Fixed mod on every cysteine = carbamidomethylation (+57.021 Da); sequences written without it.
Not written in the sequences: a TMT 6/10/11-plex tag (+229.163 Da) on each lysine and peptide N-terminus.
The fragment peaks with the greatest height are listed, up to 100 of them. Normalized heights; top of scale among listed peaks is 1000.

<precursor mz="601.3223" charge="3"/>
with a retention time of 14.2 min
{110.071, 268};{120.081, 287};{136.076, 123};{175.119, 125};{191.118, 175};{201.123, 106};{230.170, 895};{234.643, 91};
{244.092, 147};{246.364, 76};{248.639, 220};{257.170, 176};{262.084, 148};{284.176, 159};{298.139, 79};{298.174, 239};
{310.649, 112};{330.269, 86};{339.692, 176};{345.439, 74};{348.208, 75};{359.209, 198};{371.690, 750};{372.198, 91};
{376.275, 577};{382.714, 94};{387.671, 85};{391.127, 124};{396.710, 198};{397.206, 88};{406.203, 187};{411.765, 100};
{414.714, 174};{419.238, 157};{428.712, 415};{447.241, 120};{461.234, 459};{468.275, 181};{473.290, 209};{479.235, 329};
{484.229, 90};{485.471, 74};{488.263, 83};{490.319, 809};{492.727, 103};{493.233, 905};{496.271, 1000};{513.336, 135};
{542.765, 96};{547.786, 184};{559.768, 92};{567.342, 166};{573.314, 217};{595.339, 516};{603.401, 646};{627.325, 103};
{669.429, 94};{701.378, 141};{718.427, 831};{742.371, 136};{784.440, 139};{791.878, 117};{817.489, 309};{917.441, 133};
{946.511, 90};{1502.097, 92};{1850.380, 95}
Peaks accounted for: [(110.07, "immonium H"), (230.17, "tag ion"), (244.09, "int. NE"), (248.64, "b2++"), (262.08, "int. M[Oxidation]N"), (298.17, "b3++"), (359.21, "b1+"), (371.69, "b4++"), (376.28, "y1+"), (391.13, "int. M[Oxidation]NE"), (428.71, "b5++"), (468.28, "a2+"), (473.29, "y2-NH3+"), (484.23, "b6-H2O++"), (490.32, "y2+"), (493.23, "b6++"), (496.27, "b2+"), (542.77, "b7++"), (567.34, "a3+"), (595.34, "b3+"), (603.40, "y3+"), (718.43, "y4+"), (742.37, "b4+"), (817.49, "y5+")]
Ranked matches:
#1 EHVM[Oxidation]NEVDINK, almost certain
Modifications: oxidation on M4; Elemental formula: C71[13C]8H130N18[15N]2O25S; Theoretical neutral mass: 1800.9446 Da; Explained intensity: 63%; Cleavages seen: 10 of 10; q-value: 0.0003

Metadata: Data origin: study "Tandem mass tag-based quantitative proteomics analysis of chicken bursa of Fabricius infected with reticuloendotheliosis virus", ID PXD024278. The sample is from Gallus gallus. Sample conditions: strain: specific-pathogen-free chicken; material: bursa of Fabricius; fraction: 5. Enzymatic digestion was performed using trypsin. Acquisition details: instrument Q Exactive Plus, fragmentation HCD.